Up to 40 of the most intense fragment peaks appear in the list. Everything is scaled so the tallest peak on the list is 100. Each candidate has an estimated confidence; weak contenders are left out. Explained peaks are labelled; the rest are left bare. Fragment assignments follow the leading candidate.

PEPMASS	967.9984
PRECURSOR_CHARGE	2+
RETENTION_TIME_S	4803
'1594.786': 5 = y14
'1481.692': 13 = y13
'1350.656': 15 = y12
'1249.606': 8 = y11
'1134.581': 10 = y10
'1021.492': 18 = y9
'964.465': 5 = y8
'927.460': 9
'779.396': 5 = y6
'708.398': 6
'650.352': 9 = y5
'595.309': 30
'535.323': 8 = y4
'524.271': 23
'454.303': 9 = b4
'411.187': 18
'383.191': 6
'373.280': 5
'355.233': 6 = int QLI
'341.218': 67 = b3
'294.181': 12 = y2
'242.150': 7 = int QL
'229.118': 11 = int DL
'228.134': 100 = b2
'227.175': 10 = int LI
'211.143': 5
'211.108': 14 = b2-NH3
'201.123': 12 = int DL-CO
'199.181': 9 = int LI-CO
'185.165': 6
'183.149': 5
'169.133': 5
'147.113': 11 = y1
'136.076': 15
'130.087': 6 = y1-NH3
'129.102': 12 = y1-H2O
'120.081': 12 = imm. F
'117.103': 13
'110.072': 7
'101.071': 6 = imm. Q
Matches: {"VQLIMTDLGNAEDQIFK": 0.99}
Modified residues: none; Elemental formula: C85H139N21O28S; Error: +0.2 ppm; Cleavages seen: 13 of 16; Protein match: 5'-3' exoribonuclease 2 homolog (Rat1, Q9VM71); Organism: Drosophila melanogaster; Precursor neutral mass: 1933.982 Da; Order not fixed by the main ion series: V1-Q2, N10-A11, Q14-I15

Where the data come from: Organism(s): Drosophila melanogaster. Enzyme: trypsin. Spectra from Q Exactive, fragmentation method HCD.